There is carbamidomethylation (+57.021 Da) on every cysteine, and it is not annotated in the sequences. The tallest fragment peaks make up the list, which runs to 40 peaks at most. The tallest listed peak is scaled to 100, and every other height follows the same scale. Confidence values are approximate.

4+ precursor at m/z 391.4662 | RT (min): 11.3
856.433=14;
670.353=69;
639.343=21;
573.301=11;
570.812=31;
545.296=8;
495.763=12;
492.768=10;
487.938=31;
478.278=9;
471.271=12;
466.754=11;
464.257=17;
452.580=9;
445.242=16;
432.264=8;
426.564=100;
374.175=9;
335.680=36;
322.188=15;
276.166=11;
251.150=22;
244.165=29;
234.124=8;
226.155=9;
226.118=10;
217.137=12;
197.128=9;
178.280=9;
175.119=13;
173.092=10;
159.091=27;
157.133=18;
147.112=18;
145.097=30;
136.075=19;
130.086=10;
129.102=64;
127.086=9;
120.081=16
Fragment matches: 147.112 is y1, 244.165 is y2, 445.242 is y4, 573.301 is y5, 670.353 is y6, 335.680 is y6^2, 856.433 is y7, 492.768 is y8^2, 570.812 is y10^2, 639.343 is y11^2, 426.564 is y11^3, 464.257 is y12^3, 487.938 is y13^3, 173.092 is b2, 129.102 is y1-H2O, 130.086 is y1-NH3, 226.155 is y2-H2O, 145.097 is a2, 226.118 is int. PQ, 251.150 is int. LH, 322.188 is int. ALH, 471.271 is int. GVKW, 159.091 is W immonium
Suggested sequence: TALHGVKWPQSNPK - confident, 99%
Molecular formula: C71H111N21O19 | Precursor error: -0.5 ppm | Explained intensity: 76% | Bond coverage: 11 of 13 | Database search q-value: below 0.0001 | Protein match: Apoptotic chromatin condensation inducer in the nucleus (Acin1, Q9JIX8) | Stretches of unproven order: G5-V6, S11-N12

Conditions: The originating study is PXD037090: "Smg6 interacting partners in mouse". The specimen is from Mus musculus. Cleaved with trypsin. Recorded with HCD fragmentation (instrument: LTQ Orbitrap Elite).